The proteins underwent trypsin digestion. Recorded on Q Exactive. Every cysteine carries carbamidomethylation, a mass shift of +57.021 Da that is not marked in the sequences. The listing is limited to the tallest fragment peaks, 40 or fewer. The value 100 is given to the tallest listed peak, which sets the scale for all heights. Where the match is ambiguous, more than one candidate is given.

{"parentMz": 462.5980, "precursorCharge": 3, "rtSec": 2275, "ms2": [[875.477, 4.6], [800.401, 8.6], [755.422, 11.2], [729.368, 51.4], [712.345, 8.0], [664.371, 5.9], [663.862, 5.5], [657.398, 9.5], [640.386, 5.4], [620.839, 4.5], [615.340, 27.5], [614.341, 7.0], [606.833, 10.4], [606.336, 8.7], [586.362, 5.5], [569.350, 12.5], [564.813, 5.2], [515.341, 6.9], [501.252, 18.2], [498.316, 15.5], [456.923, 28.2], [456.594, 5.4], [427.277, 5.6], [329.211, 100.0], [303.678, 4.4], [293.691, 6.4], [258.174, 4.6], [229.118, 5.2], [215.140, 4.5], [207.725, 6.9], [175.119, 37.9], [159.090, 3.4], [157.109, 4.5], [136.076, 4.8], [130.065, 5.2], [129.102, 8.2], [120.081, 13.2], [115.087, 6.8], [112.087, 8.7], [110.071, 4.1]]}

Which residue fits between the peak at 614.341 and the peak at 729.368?
Observed difference: 115.027. Matching residue: aspartate (D). Residue mass: 115.027.

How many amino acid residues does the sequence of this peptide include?
The peptide is 12 residues long.

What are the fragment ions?
mz,ion
112.087,immonium R-NH3
157.109,y1-H2O
159.090,immonium W
175.119,y1
229.118,int LD
258.174,y4^2
293.691,y5^2
329.211,y6^2
427.277,y3-NH3
456.594,precursor-H2O^3
456.923,precursor-NH3^3
498.316,y4-NH3
501.252,b4
515.341,y4
564.813,y10^2
569.350,y5-NH3
606.336,b11^2
606.833,y11-NH3^2
614.341,b5
615.340,y11^2
640.386,y6-NH3
712.345,b6-NH3
729.368,b6
755.422,y7-NH3
800.401,b7

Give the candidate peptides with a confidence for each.
1) RTGWLDAAALRR	0.99

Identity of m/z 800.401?
m/z 800.401, ion b7, the first 7 residues (RTGWLDA), charge 1+.